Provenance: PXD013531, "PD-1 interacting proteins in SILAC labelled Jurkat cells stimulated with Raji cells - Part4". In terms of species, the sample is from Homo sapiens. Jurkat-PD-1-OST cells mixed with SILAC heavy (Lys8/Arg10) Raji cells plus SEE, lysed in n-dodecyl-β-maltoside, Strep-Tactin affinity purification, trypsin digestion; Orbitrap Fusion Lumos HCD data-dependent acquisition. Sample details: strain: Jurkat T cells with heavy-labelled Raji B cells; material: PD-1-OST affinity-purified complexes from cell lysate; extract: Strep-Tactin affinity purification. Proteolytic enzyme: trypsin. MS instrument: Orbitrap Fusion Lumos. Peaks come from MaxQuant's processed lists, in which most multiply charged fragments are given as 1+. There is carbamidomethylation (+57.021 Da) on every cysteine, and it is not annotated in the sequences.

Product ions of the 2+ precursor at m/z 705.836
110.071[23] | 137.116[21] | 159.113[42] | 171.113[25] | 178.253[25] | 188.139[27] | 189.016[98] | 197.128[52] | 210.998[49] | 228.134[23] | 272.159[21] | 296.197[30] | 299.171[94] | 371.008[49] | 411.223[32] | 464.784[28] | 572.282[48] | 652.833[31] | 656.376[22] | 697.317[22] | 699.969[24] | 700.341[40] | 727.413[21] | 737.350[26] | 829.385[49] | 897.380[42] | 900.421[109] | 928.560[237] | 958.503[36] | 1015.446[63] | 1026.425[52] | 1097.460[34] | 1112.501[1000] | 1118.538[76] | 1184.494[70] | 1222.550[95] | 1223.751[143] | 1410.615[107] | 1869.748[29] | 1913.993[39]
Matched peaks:
ion	m/z
y2	272.159
y4	572.282
y5	700.341
y6	829.385
y7	900.421
y8	1015.446
y9	1112.501
b2	171.113
b3	299.171
y10-H2O	1222.550
precursor-NH3++	697.317
Suggested sequence: LGQPDAEQWNSR[+10.0083] (0.99)
Mods: a heavy SILAC label on R12
Share of listed intensity explained: 51%
Bonds covered: 8 of 11
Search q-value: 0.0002
Protein's organism: Homo sapiens
Precursor neutral mass: 1409.657 Da
Order taken from the database: L1-G2, W9-N10, S11-R12